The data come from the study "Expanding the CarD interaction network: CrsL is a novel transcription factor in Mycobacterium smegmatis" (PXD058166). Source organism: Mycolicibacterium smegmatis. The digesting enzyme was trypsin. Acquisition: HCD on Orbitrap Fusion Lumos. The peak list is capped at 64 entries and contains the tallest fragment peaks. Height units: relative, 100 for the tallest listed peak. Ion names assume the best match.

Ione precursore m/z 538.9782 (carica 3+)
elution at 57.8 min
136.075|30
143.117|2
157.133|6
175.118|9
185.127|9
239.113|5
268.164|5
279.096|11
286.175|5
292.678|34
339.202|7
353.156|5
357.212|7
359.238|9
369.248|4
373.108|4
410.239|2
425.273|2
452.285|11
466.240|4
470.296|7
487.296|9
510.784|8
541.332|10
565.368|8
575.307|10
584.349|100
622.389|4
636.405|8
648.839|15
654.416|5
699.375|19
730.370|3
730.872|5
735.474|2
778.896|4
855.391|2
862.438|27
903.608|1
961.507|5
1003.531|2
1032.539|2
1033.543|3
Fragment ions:
m/z 175.118: y1 +R
m/z 359.238: y3 +AL
m/z 487.296: y4 +Q
m/z 584.349: y5 +P
m/z 292.678: y5²⁺
m/z 699.375: y6 +D
m/z 862.438: y7 +Y
m/z 961.507: y8 +V
m/z 1032.539: y9 +A
m/z 185.127: b2 +IA
m/z 369.248: b4 +LA
m/z 470.296: b5 +T
m/z 654.416: b7 +LA
m/z 452.285: b5-H2O
m/z 565.368: b6-H2O
m/z 636.405: b7-H2O
m/z 735.474: b8-H2O
m/z 157.133: a2
m/z 268.164: internal LAT-H2O
m/z 279.096: internal YD
m/z 286.175: internal LAT
m/z 357.212: internal ALAT
m/z 410.239: internal PQAL
m/z 136.075: imm(Y)
m/z 1033.543: y9 isotope
Sequence: IALATLAVYDPQALR
Posterior probability: 99%
Modified residues: none | Calculated mass: 1613.9141 Da | Precursor mass error: -0.8 ppm | Matched intensity: 78% | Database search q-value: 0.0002 | Protein match: Holliday junction branch migration complex subunit RuvA (ruvA, A0QWH5)